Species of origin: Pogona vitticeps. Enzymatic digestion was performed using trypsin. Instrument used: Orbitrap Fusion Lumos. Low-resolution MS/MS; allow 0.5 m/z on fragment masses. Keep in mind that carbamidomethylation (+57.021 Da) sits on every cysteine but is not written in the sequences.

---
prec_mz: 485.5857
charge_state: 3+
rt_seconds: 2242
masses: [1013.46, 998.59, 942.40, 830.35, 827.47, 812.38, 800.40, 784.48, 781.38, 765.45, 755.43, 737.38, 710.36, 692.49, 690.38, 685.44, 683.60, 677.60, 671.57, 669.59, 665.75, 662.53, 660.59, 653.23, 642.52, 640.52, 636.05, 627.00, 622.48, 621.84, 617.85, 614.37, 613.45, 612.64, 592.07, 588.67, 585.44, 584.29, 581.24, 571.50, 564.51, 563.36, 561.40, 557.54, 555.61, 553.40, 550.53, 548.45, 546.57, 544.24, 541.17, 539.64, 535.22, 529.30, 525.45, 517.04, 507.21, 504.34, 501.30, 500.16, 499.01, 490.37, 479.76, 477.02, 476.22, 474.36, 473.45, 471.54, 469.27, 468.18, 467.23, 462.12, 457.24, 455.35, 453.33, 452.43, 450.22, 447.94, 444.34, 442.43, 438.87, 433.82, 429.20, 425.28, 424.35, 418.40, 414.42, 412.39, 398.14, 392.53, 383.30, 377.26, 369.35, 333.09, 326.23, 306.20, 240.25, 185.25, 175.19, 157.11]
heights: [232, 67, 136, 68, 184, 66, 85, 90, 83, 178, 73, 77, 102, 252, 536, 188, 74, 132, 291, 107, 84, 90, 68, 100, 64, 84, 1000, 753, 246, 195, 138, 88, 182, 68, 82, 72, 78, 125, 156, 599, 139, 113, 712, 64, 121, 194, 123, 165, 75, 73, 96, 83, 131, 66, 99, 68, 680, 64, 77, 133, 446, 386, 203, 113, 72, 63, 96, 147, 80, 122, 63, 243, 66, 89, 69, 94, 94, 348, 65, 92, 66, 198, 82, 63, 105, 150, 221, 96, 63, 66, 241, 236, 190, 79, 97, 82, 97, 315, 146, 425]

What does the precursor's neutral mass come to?
M = (m/z − 1.00728) × 3 = 1453.735 Da.

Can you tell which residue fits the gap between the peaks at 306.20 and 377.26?
Observed 71.06, residue mass 71.04, matched to alanine (A).

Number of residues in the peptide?
It has 13 residues.

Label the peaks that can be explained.
175.19	y1
306.20	y2
377.26	y3
490.37	y4
561.40	y5
690.38	y6
827.47	y7
414.42	y7^2
1013.46	y9
507.21	y9^2
571.50	y10^2
636.05	y11^2
692.49	y12^2
185.25	b2
765.45	b7
383.30	b7^2
447.94	b8^2
627.00	y11-H2O^2
438.87	b8-H2O^2
157.11	a2 or y1-H2O
424.35	b4-H2O or y11^3
479.76	precursor-H2O^3

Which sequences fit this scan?
ALEKADHEALAMR, probability 99%

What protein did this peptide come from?
Endoplasmic reticulum transmembrane protein (BCAP31, A0A6J0TJQ0), residues 202 to 214.

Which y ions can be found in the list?
y1, y2, y3, y4, y5, y6, y7, y9, y10, y11 and y12.

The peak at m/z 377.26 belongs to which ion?
That peak, m/z 377.26, is y3: the last 3 residues (AMR), charge 1+.